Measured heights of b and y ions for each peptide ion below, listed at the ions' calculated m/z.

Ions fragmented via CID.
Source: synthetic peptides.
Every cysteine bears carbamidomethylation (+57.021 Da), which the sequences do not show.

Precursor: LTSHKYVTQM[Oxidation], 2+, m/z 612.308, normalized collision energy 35
294.112, 9 y2;
395.159, 36 y3;
439.230, 14 b4;
461.726, 27 y7 2+;
465.756, 5 b8 2+;
494.228, 14 y4;
505.242, 100 y8 2+;
529.785, 55 b9 2+;
555.766, 32 y9 2+;
567.325, 32 b5;
657.291, 18 y5;
730.388, 9 b6;
785.386, 27 y6;
829.457, 59 b7;
922.445, 14 y7;
930.504, 27 b8;
1009.477, 14 y8;
1058.563, 50 b9

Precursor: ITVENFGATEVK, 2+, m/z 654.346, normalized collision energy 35
215.139, 14 b2;
246.181, 10 y2;
314.207, 2 b3;
375.224, 10 y3;
376.203, 3 y7 2+;
433.224, 2 y8 2+;
443.250, 16 b4;
476.271, 31 y4;
497.746, 2 y9 2+;
547.309, 69 y5;
557.293, 12 b5;
597.804, 24 y11 2+;
604.330, 87 y6;
704.361, 14 b6;
751.398, 44 y7;
761.383, 13 b7;
832.420, 22 b8;
865.441, 81 y8;
933.468, 3 b9;
994.484, 78 y9;
1062.510, 13 b10;
1093.552, 100 y10;
1161.579, 16 b11;
1194.600, 13 y11

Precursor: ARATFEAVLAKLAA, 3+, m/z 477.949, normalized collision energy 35
161.092, 1 y2;
200.619, 5 b4 2+;
274.176, 4 y3;
293.700, 18 y6 2+;
338.674, 3 b6 2+;
343.234, 11 y7 2+;
374.193, 14 b7 2+;
378.753, 4 y8 2+;
402.271, 16 y4;
423.727, 66 b8 2+;
473.308, 5 y5;
515.788, 14 b10 2+;
516.808, 14 y10 2+;
579.835, 8 b11 2+;
586.392, 62 y6;
636.377, 17 b12 2+;
671.896, 100 b13 2+;
676.341, 5 b6;
685.461, 5 y7;
747.378, 22 b7;
756.498, 1 y8;
846.447, 20 b8

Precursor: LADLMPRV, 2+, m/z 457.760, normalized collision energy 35
185.128, 100 b2;
300.155, 26 b3;
365.699, 2 y6 2+;
371.240, 83 y3;
399.221, 48 b7 2+;
401.218, 5 y7 2+;
413.239, 31 b4;
502.281, 62 y4;
544.280, 40 b5;
615.365, 21 y5;
730.392, 79 y6;
797.434, 2 b7;
801.429, 7 y7

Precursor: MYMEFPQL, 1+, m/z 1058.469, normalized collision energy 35
357.213, 100 y3;
426.152, 3 b3;
504.282, 34 y4;
555.194, 6 b4;
633.324, 7 y5;
702.263, 65 b5;
764.365, 18 y6;
799.315, 16 b6;
927.374, 38 b7

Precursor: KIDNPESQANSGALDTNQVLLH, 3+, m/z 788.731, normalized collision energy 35
269.161, 3 y2;
357.213, 2 b3;
382.245, 22 y3;
470.248, 1 y8 2+;
471.256, 5 b4;
481.313, 13 y4;
526.790, 18 y9 2+;
549.265, 3 b10 2+;
562.309, 4 y10 2+;
590.820, 3 y11 2+;
592.781, 17 b11 2+;
609.372, 12 y5;
621.291, 10 b12 2+;
634.336, 9 y12 2+;
656.810, 76 b13 2+;
691.357, 4 y13 2+;
697.352, 8 b6;
713.352, 100 b14 2+;
723.415, 26 y6;
726.876, 4 y14 2+;
770.866, 35 b15 2+;
821.389, 22 b16 2+;
824.462, 24 y7;
834.421, 3 y16 2+;
878.411, 13 b17 2+;
898.942, 2 y17 2+;
912.442, 5 b8;
939.489, 73 y8;
942.440, 22 b18 2+;
947.469, 9 y18 2+;
983.479, 26 b9;
991.974, 45 b19 2+;
1004.490, 3 y19 2+;
1048.516, 23 b20 2+;
1052.573, 42 y9;
1062.004, 3 y20 2+;
1097.522, 10 b10;
1105.058, 28 b21 2+;
1118.546, 6 y21 2+;
1123.611, 7 y10;
1180.632, 8 y11;
1184.554, 4 b11;
1241.576, 4 b12;
1267.664, 2 y12;
1312.613, 11 b13;
1425.697, 1 b14

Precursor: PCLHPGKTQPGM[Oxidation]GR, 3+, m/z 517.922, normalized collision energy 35
175.119, 2 y1;
232.140, 3 y2;
258.091, 24 b2;
267.129, 11 y5 2+;
331.658, 2 b6 2+;
371.175, 18 b3;
381.682, 2 y7 2+;
395.705, 19 b7 2+;
436.197, 6 y4;
446.229, 12 b8 2+;
474.240, 6 y9 2+;
508.234, 63 b4;
510.258, 74 b9 2+;
522.766, 14 y10 2+;
533.250, 100 y5;
558.785, 6 b10 2+;
587.295, 1 b11 2+;
591.296, 34 y11 2+;
605.286, 2 b5;
647.838, 50 y12 2+;
661.309, 12 y6;
662.308, 9 b6;
689.324, 4 b13 2+;
727.853, 26 y13 2+;
762.356, 19 y7;
790.403, 13 b7;
891.451, 1 b8;
947.473, 4 y9;
1019.509, 4 b9;
1044.526, 6 y10

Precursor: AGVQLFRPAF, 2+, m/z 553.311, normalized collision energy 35
166.086, 2 y1;
228.134, 12 b3;
237.123, 1 y2;
334.176, 58 y3;
356.193, 12 b4;
386.727, 3 b7 2+;
435.253, 3 b8 2+;
439.748, 22 y7 2+;
469.277, 37 b5;
470.772, 31 b9 2+;
489.282, 18 y8 2+;
490.277, 45 y4;
517.793, 3 y9 2+;
616.345, 28 b6;
637.346, 76 y5;
750.430, 44 y6;
772.446, 100 b7;
878.488, 22 y7;
940.536, 6 b9

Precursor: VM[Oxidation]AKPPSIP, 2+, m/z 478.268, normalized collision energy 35
229.155, 3 y2;
247.111, 11 b2;
318.148, 3 b3;
364.194, 3 b7 2+;
413.239, 7 y4;
420.736, 100 b8 2+;
428.733, 12 y8 2+;
446.243, 26 b4;
510.292, 5 y5;
638.387, 5 y6;
709.424, 34 y7;
727.381, 6 b7;
840.465, 94 b8

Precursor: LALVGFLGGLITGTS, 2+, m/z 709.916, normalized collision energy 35
298.213, 7 b3;
365.167, 4 y4;
397.281, 24 b4;
454.302, 2 b5;
478.251, 4 y5;
591.335, 4 y6;
601.371, 13 b6;
648.356, 100 y7;
714.455, 2 b7;
771.476, 4 b8;
818.462, 7 y9;
828.498, 4 b9;
941.582, 8 b10;
965.530, 1 y10;
1022.552, 6 y11;
1054.666, 9 b11;
1121.620, 1 y12;
1155.714, 5 b12

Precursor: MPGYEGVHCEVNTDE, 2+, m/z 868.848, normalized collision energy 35
364.135, 2 y3;
449.185, 2 b4;
478.178, 6 y4;
516.207, 1 b9 2+;
577.246, 3 y5;
578.228, 5 b5;
580.729, 3 b10 2+;
630.263, 8 b11 2+;
635.249, 2 b6;
687.284, 22 b12 2+;
706.289, 4 y6;
734.318, 8 b7;
737.808, 7 b13 2+;
754.802, 4 y13 2+;
795.322, 100 b14 2+;
803.328, 17 y14 2+;
871.377, 1 b8;
1003.379, 13 y8;
1031.407, 9 b9;
1102.447, 2 y9;
1159.468, 8 y10;
1160.450, 15 b10;
1259.518, 35 b11;
1288.511, 4 y11;
1373.561, 10 b12;
1451.574, 1 y12;
1508.596, 3 y13

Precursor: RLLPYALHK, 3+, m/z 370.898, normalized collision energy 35
135.600, 7 b2 2+;
147.113, 5 y1;
199.132, 3 y3 2+;
234.650, 11 y4 2+;
240.668, 24 b4 2+;
270.192, 10 b2;
284.172, 7 y2;
322.200, 4 b5 2+;
357.719, 6 b6 2+;
364.708, 37 y6 2+;
383.277, 100 b3;
397.256, 25 y3;
421.250, 1 y7 2+;
468.293, 68 y4;
480.329, 9 b4;
482.790, 12 b8 2+;
631.356, 16 y5;
643.393, 21 b5;
714.430, 6 b6;
728.409, 6 y6;
827.514, 3 b7

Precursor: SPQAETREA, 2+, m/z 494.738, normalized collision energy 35
185.092, 13 b2;
219.098, 6 y2;
303.148, 1 y5 2+;
313.151, 9 b3;
375.199, 22 y3;
384.188, 18 b4;
385.693, 24 b7 2+;
402.696, 15 y7 2+;
450.215, 73 b8 2+;
451.222, 88 y8 2+;
476.246, 82 y4;
513.230, 24 b5;
605.289, 62 y5;
614.278, 6 b6;
676.326, 100 y6;
770.379, 19 b7;
804.385, 35 y7

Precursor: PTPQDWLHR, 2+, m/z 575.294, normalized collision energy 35
175.119, 1 y1;
199.108, 2 b2;
312.178, 2 y2;
425.262, 1 y3;
476.243, 100 y7 2+;
526.767, 6 y8 2+;
539.246, 6 b5;
611.341, 9 y4;
726.368, 3 y5;
854.427, 1 y6;
951.480, 16 y7;
975.468, 2 b8